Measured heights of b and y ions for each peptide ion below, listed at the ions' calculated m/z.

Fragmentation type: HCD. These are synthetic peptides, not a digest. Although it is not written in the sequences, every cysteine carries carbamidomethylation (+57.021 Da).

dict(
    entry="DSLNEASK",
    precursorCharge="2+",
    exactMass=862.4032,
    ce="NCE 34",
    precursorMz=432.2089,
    msms={147.113: (56.98, "y1"), 203.066: (32.59, "b2"), 234.145: (48.29, "y2"), 305.182: (49.00, "y3"), 434.225: (28.00, "y4"), 548.267: (100.00, "y5"), 559.236: (6.34, "b5"), 661.352: (61.72, "y6"), 748.384: (7.62, "y7")}
)

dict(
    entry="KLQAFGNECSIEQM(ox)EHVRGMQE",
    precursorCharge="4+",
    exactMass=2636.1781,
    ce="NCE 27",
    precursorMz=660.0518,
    msms={148.060: (23.84, "y1"), 242.186: (6.84, "b2"), 276.119: (6.25, "y2"), 370.245: (22.23, "b3"), 441.282: (18.25, "b4"), 444.732: (25.95, "b8^2+"), 524.748: (3.40, "b9^2+"), 566.747: (3.46, "y9^2+"), 583.917: (10.24, "y14^3+"), 588.350: (24.46, "b5"), 620.282: (12.77, "y5"), 630.777: (17.15, "y10^2+"), 645.372: (16.91, "b6"), 695.298: (60.01, "y11^2+"), 719.350: (8.43, "y6"), 751.840: (47.02, "y12^2+"), 753.356: (6.01, "b13^2+"), 759.415: (33.45, "b7"), 795.356: (100.00, "y13^2+"), 856.409: (8.73, "y7"), 875.371: (47.51, "y14^2+"), 888.457: (26.29, "b8"), 939.893: (7.58, "y15^2+"), 985.452: (8.26, "y8")}
)

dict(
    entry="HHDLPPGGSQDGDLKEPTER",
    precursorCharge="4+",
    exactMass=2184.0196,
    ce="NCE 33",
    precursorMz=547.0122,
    msms={175.119: (27.81, "y1"), 251.635: (7.88, "y4^2+"), 275.125: (8.30, "b2"), 300.648: (21.07, "b5^2+"), 349.174: (12.38, "b6^2+"), 380.203: (8.51, "y6^2+"), 390.152: (13.34, "b3"), 406.196: (7.54, "b8^2+"), 436.745: (28.64, "y7^2+"), 494.259: (8.65, "y8^2+"), 502.262: (100.00, "y4"), 503.236: (42.38, "b4"), 522.770: (34.13, "y9^2+"), 529.253: (82.37, "y15^3+"), 580.283: (16.49, "y10^2+"), 600.289: (62.16, "b5"), 631.305: (63.96, "y5"), 644.312: (12.07, "y11^2+"), 683.328: (10.47, "y19^3+"), 687.828: (17.08, "y12^2+"), 716.339: (42.19, "y13^2+"), 744.850: (91.46, "y14^2+"), 759.400: (20.31, "y6"), 793.376: (74.12, "y15^2+"), 872.484: (12.29, "y7"), 1044.532: (12.13, "y9")}
)

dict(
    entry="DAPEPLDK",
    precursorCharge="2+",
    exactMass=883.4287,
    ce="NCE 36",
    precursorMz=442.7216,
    msms={147.113: (13.67, "y1"), 187.071: (11.80, "b2"), 236.642: (3.07, "y4^2+"), 262.140: (51.56, "y2"), 284.124: (0.44, "b3"), 349.690: (14.10, "y6^2+"), 375.224: (15.10, "y3"), 385.208: (2.28, "y7^2+"), 472.277: (100.00, "y4"), 601.319: (7.80, "y5"), 698.372: (9.34, "y6")}
)

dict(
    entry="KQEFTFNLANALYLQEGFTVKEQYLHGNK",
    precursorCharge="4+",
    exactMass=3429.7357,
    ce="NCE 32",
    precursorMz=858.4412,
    msms={147.113: (9.41, "y1"), 257.161: (3.67, "b2"), 261.156: (6.93, "y2"), 318.177: (28.32, "y3"), 386.203: (5.48, "b3"), 448.219: (18.27, "b7^2+"), 455.236: (27.73, "y4"), 504.761: (24.61, "b8^2+"), 533.272: (12.40, "b4"), 540.280: (10.85, "b9^2+"), 558.793: (6.08, "y9^2+"), 568.320: (11.66, "y5"), 593.300: (2.60, "y15^3+"), 597.301: (14.49, "b10^2+"), 632.820: (73.58, "b11^2+"), 634.320: (22.05, "b5"), 658.852: (5.58, "y11^2+"), 685.350: (2.60, "y17^3+"), 689.362: (5.02, "b12^2+"), 731.383: (11.39, "y6"), 732.386: (10.18, "y12^2+"), 760.896: (25.22, "y13^2+"), 781.388: (19.52, "b6"), 825.418: (34.33, "y14^2+"), 858.108: (5.79, "b22^3+"), 889.447: (46.90, "y15^2+"), 895.431: (63.13, "b7"), 945.989: (64.16, "y16^2+"), 955.986: (2.20, "b16^2+"), 988.485: (15.69, "y8"), 1008.515: (27.22, "b8"), 1027.521: (100.00, "y17^2+"), 1079.552: (16.33, "b9"), 1084.063: (36.45, "y18^2+"), 1095.551: (2.23, "b28^3+"), 1108.555: (3.05, "b19^2+"), 1116.580: (22.14, "y9"), 1119.581: (26.56, "y19^2+"), 1176.603: (43.33, "y20^2+"), 1193.595: (4.98, "b10"), 1212.121: (9.13, "y21^2+"), 1215.648: (6.92, "y10"), 1264.632: (14.21, "b11"), 1268.663: (2.79, "y22^2+"), 1316.696: (11.29, "y11"), 1325.685: (2.83, "y23^2+"), 1377.716: (8.44, "b12"), 1463.764: (2.20, "y12"), 1520.786: (9.52, "y13"), 1649.828: (5.73, "y14"), 1651.828: (3.01, "y28^2+"), 1777.887: (2.93, "y15")}
)

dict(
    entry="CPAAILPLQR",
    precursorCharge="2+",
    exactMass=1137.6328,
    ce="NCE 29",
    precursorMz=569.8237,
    msms={175.119: (11.63, "y1"), 258.091: (19.49, "b2"), 303.178: (1.14, "y2"), 313.703: (1.22, "y5^2+"), 329.128: (80.47, "b3"), 400.165: (57.13, "b4"), 416.262: (2.68, "y3"), 489.808: (30.79, "y9^2+"), 513.249: (19.73, "b5"), 513.314: (100.00, "y4"), 626.398: (96.58, "y5"), 739.482: (97.02, "y6"), 810.520: (86.52, "y7"), 881.557: (69.68, "y8"), 978.609: (8.14, "y9")}
)

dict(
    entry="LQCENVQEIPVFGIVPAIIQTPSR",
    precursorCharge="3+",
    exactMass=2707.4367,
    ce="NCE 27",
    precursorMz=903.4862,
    msms={242.150: (1.00, "b2"), 359.204: (2.36, "y3"), 460.251: (2.44, "y4"), 491.788: (23.21, "y9^2+"), 541.322: (5.98, "y10^2+"), 588.310: (4.04, "y5"), 645.266: (0.83, "b5"), 699.909: (1.10, "y13^2+"), 701.394: (6.54, "y6"), 744.334: (5.74, "b6"), 797.969: (9.44, "y15^2+"), 814.478: (4.70, "y7"), 854.511: (1.00, "y16^2+"), 872.393: (2.56, "b7"), 885.515: (3.80, "y8"), 982.568: (100.00, "y9"), 1001.436: (8.21, "b8"), 1081.636: (13.35, "y10"), 1114.520: (29.39, "b9"), 1194.720: (2.27, "y11"), 1251.742: (6.38, "y12"), 1310.641: (4.11, "b11"), 1398.810: (4.01, "y13"), 1514.731: (5.68, "b13"), 1594.932: (4.60, "y15"), 1627.815: (1.86, "b14"), 1726.883: (1.62, "b15")}
)

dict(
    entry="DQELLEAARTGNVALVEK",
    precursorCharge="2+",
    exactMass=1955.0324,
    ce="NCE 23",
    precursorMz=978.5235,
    msms={147.113: (13.83, "y1"), 276.155: (38.75, "y2"), 375.224: (29.86, "y3"), 488.308: (14.10, "y4"), 559.345: (13.84, "y5"), 699.355: (35.25, "b13^2+"), 728.346: (9.70, "b6"), 734.873: (52.10, "b14^2+"), 791.415: (43.82, "b15^2+"), 792.459: (12.08, "y15^2+"), 840.949: (28.69, "b16^2+"), 870.420: (9.39, "b8"), 905.471: (28.93, "b17^2+"), 921.010: (100.00, "y17^2+"), 930.525: (8.09, "y9"), 1397.702: (21.62, "b13"), 1468.739: (11.63, "b14"), 1581.823: (23.41, "b15")}
)

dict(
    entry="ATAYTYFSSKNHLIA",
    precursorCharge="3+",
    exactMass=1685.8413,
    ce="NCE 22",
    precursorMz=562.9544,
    msms={173.092: (32.47, "b2"), 203.139: (3.98, "y2"), 244.129: (1.23, "b3"), 316.223: (0.77, "y3"), 407.193: (1.86, "b4"), 508.240: (1.56, "b5"), 508.780: (2.42, "y9^2+"), 590.311: (7.68, "y10^2+"), 640.835: (21.84, "y11^2+"), 686.320: (1.67, "b12^2+"), 722.367: (38.96, "y12^2+"), 742.862: (3.70, "b13^2+"), 757.886: (100.00, "y13^2+"), 808.409: (12.17, "y14^2+"), 869.484: (1.80, "y8"), 1016.552: (1.77, "y9")}
)